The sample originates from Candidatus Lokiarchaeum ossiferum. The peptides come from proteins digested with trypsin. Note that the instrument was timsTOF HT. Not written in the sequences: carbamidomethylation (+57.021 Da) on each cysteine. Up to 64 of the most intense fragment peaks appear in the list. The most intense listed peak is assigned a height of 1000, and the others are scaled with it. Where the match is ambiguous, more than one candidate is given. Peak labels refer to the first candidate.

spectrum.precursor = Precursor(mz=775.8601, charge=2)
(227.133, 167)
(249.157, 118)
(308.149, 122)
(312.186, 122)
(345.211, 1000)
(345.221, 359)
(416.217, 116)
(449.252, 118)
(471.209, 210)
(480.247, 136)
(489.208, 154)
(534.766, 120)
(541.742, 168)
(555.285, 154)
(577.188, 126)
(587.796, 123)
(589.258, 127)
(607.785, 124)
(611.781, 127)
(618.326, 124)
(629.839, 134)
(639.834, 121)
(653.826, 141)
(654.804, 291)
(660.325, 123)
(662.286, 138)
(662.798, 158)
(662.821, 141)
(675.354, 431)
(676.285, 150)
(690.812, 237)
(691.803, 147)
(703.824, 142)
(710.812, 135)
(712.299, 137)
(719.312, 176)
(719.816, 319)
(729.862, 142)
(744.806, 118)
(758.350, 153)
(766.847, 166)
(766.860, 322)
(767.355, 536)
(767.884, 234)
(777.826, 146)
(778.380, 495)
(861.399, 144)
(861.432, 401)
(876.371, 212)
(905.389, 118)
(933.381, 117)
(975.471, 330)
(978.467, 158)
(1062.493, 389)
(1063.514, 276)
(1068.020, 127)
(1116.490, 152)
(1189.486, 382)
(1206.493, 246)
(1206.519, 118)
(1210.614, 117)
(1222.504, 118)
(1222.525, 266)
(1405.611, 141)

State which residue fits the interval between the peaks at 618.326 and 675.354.
The difference is 57.028, which corresponds to glycine (G), residue mass 57.021.

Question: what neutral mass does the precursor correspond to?
1549.706 Da = 2 × (m/z − 1.00728).

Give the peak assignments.
y3 345.21 | y5 618.33 | y6 675.35 | y7 861.43 | y8 975.47 | y9 1062.49 | y10 1222.53 | y10^2+ 611.78 | y11^2+ 662.29 | y12^2+ 690.81 | y13^2+ 719.31 | b5 489.21 | b8 876.37 | b9 933.38 | b11 1206.49 | y13-17^2+ 710.81 | b5-18 471.21 | b11-17 1189.49 | a9 905.39 | precursor-18^2+ 766.85 | precursor-17^2+ 767.36

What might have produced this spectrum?
LGGTCSNWGCIPTK
Chance of being right: 0.99

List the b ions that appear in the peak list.
b5, b8, b9 and b11.

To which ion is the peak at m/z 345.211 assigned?
It is y3 at m/z 345.211: the last 3 residues (PTK), charge 1+.